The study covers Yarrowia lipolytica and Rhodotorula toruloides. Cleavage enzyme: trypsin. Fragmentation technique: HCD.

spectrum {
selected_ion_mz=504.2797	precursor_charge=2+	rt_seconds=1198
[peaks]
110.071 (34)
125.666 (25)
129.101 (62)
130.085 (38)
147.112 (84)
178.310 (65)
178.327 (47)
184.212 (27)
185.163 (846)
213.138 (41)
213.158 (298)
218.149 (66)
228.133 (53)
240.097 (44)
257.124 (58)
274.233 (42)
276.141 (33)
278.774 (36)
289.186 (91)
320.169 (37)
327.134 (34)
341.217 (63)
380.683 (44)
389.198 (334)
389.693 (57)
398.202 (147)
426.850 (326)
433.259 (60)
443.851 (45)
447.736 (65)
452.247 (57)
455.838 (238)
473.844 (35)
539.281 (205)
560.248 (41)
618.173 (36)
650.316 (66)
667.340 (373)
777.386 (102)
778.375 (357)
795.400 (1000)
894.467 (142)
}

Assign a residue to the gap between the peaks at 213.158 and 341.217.
The residue mass of glutamine (Q) is 128.059, which matches the gap of 128.059.

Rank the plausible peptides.
LVQQSYAAK (prob. 99%)

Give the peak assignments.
[(147.112, "y1"), (218.149, "y2"), (289.186, "y3"), (452.247, "y4"), (539.281, "y5"), (667.340, "y6"), (795.400, "y7"), (398.202, "y7^2"), (894.467, "y8"), (447.736, "y8^2"), (213.158, "b2"), (341.217, "b3"), (129.101, "y1-H2O"), (130.085, "y1-NH3"), (650.316, "y6-NH3"), (777.386, "y7-H2O"), (778.375, "y7-NH3"), (389.198, "y7-H2O^2"), (389.693, "y7-NH3^2"), (185.163, "a2"), (228.133, "internal VQ"), (257.124, "internal QQ")]

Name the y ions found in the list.
y1, y2, y3, y4, y5, y6, y7 and y8.